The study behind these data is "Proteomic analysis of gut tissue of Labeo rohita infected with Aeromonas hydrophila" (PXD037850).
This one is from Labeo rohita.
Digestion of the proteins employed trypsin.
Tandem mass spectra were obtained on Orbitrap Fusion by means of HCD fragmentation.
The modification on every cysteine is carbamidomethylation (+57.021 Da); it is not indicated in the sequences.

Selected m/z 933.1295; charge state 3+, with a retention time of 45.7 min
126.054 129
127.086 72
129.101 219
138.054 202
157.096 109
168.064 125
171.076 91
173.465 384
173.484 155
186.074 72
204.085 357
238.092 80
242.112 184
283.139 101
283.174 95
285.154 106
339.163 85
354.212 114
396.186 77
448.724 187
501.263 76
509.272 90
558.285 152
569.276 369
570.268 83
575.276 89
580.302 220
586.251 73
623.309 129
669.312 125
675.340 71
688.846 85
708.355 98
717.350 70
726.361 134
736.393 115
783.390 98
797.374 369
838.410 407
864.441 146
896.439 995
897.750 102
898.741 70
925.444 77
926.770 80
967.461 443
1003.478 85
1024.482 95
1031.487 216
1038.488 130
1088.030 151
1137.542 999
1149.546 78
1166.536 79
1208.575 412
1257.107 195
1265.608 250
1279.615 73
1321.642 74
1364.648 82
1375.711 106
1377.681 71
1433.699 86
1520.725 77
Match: GVAGPP(+15.99)GALGAPGKDGDVGAP(+15.99)GAP(+15.99)GPAGPAGEK, speculative
Observed mass: 2796.367 Da
Fragment matches:
  501.263 y5
  558.285 y6
  783.390 y9
  896.439 y10
  448.724 y10 2+
  1137.542 y13
  569.276 y13 2+
  1208.575 y14
  1265.608 y15
  967.461 y22 2+
  1031.487 y24 2+
  1088.030 y25 2+
  1257.107 y29 2+
  157.096 b2
  285.154 b4
  623.309 b8
  736.393 b9
  1433.699 b17
  717.350 b17 2+
  708.355 y8-H2O
  129.101 a2
  171.076 P(+15.99)G internal
  242.112 P(+15.99)GA internal
  283.139 GAPG internal
  283.174 PGK internal
  339.163 AGPP(+15.99) internal
  354.212 APGK internal
  396.186 P(+15.99)GPAG internal
  509.272 PP(+15.99)GALG internal